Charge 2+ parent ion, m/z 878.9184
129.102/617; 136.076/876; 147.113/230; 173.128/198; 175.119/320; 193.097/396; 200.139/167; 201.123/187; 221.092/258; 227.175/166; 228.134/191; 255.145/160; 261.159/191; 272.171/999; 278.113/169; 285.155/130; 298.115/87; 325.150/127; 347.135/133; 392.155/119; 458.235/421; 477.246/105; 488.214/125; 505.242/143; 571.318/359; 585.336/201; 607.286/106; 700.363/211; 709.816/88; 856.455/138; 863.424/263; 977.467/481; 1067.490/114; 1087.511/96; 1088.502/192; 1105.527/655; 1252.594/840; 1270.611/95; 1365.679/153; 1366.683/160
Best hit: GYGNLFQNYEIGEPR - very high
Modified residues: none; Chemical formula: C79H113N21O25; Theoretical neutral mass: 1755.8216 Da; Error: +0.3 ppm; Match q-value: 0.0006; Observed mass: 1755.822 Da; Residues the ladder does not order: G1-Y2, G12-E13
Fragment assignments:
129.102/617 = ?; 136.076/876 = Imm-Y; 147.113/230 = ?; 173.128/198 = ?; 175.119/320 = y1; 193.097/396 = a2; 200.139/167 = int(NL-CO); 201.123/187 = ?; 221.092/258 = b2; 227.175/166 = ?; 228.134/191 = int(NL); 255.145/160 = y2-NH3; 261.159/191 = int(LF); 272.171/999 = y2; 278.113/169 = b3; 285.155/130 = int(GNL); 298.115/87 = ?; 325.150/127 = ?; 347.135/133 = ?; 392.155/119 = b4; 458.235/421 = y4; 477.246/105 = a5; 488.214/125 = b5-NH3; 505.242/143 = b5; 571.318/359 = y5; 585.336/201 = ?; 607.286/106 = ?; 700.363/211 = y6; 709.816/88 = ?; 856.455/138 = ?; 863.424/263 = y7; 977.467/481 = y8; 1067.490/114 = ?; 1087.511/96 = y9-H2O; 1088.502/192 = y9-NH3; 1105.527/655 = y9; 1252.594/840 = y10; 1270.611/95 = ?; 1365.679/153 = y11; 1366.683/160 = y11 isotope

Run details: Digest: trypsin. Instrument | Q Exactive HF.